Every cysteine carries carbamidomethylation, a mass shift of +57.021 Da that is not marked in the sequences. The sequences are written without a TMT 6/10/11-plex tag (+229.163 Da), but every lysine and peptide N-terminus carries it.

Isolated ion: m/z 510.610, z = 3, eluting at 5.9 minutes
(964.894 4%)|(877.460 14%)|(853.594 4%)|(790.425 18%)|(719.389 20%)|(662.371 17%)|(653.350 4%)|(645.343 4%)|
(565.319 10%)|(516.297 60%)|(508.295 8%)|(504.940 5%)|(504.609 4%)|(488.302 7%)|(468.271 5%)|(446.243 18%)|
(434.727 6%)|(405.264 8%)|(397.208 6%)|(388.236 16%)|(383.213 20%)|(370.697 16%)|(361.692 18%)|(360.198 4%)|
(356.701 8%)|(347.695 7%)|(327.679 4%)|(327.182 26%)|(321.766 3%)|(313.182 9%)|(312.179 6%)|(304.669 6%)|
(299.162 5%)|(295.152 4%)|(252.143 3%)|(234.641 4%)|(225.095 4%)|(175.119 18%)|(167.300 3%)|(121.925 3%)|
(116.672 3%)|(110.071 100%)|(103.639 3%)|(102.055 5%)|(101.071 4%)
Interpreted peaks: 101.071 (imm Q); 110.071 (imm H); 175.119 (y1); 225.095 (internal-HS); 295.152 (y2-NH3); 312.179 (y2); 327.182 (b4++); 360.198 (y7++); 361.692 (b5-H2O++); 370.697 (b5++); 388.236 (b2); 397.208 (b6-H2O++); 434.727 (b7++); 488.302 (a3); 504.609 (prec-H2O+++); 504.940 (prec-NH3+++); 508.295 (y4); 516.297 (b3); 565.319 (y5); 645.343 (y6-NH3); 653.350 (b4); 662.371 (y6); 719.389 (y7); 790.425 (y8); 877.460 (y9)
Interpretation: SAQHSAGPGPVHR
Estimated probability: 99%
Could also be: none close
Mods: only the fixed ones | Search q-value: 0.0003 | Residues the ladder does not order: S1-A2, P10-V11

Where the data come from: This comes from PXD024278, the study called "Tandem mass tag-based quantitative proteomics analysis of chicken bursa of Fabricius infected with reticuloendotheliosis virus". Sample from Gallus gallus. Sample conditions: strain: specific-pathogen-free chicken; material: bursa of Fabricius; fraction: 5. Proteins were proteolysed with trypsin. Spectra were acquired by HCD fragmentation; the instrument was Q Exactive Plus.